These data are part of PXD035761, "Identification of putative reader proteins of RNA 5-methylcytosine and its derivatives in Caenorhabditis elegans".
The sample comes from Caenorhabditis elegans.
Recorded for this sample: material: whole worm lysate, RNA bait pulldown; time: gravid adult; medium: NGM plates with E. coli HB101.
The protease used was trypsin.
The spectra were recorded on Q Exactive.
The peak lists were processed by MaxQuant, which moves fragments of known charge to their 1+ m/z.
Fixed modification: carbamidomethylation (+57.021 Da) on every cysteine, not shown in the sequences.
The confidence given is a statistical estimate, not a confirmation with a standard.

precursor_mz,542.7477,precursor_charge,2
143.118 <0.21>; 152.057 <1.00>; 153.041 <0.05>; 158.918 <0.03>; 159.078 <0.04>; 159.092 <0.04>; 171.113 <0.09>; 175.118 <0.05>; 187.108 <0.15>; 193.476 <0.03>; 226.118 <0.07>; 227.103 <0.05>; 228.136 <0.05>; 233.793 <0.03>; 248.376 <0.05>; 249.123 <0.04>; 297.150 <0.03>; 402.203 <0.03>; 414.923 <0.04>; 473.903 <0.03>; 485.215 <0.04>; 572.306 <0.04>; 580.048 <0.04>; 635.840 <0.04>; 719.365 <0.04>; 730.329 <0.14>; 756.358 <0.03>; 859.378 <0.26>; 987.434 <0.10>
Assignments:
y_6 859.378
y_5 730.329
y_7 987.434
b_2 226.118
y_1 175.118
y_7-H2O²⁺ 485.215
Peptide: PQEYFNMR, almost certain, 98%
Modified residues: none | Calculated monoisotopic mass: 1083.4808 Da | Matched intensity: 23% | Protein: Lysine--tRNA ligase (kars-1, Q22099) | Cleavage: one end was not made by the enzyme